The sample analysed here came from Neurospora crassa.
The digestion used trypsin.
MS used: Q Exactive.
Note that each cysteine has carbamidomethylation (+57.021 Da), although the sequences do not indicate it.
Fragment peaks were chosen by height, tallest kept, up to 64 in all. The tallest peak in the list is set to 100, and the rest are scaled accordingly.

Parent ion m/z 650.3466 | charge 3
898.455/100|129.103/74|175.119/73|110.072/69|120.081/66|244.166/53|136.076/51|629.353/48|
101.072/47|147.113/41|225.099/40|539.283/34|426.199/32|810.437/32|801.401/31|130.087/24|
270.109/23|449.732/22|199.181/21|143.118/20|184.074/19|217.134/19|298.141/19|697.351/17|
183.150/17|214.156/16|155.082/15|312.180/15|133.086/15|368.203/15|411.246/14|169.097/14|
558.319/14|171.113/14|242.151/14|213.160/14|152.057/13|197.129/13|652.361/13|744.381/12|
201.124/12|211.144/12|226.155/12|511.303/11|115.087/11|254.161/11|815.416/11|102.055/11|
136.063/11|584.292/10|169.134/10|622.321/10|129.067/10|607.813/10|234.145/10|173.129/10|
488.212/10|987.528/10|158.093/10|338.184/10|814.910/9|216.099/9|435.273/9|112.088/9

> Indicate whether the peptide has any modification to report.
No, none.

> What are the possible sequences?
{"IPAEQITGLQPGDAFVHR": 0.99}

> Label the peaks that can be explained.
y8+ 898.455
y1+ 175.119
immonium H 110.072
immonium F 120.081
y5+ 629.353
immonium Q 101.072
b5+ 539.283
int. PAEQ 426.199
b8+ 810.437
y7+ 801.401
int. PGD 270.109
y8++ 449.732
int. GL-CO 143.118
int. PAE 298.141
a2+ 183.150
int. QI-CO 214.156
int. PG 155.082
y2+ 312.180
y3+ 411.246
int. PA 169.097
y4+ 558.319
int. GL 171.113
int. QI 242.151
b6+ 652.361
y6+ 744.381
b2+ 211.144
immonium E 102.055
int. PGDAF 488.212
y1-NH3+ 158.093
immonium R-NH3 112.088

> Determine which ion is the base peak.
m/z 898.455: y8+, the last 8 residues (PGDAFVHR), charge 1+.

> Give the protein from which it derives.
Carbonic anhydrase (NCU08133, Q7S4J8), residues 119 to 136.

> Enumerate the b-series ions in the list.
b2, b5, b6 and b8.

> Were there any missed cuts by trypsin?
It has none.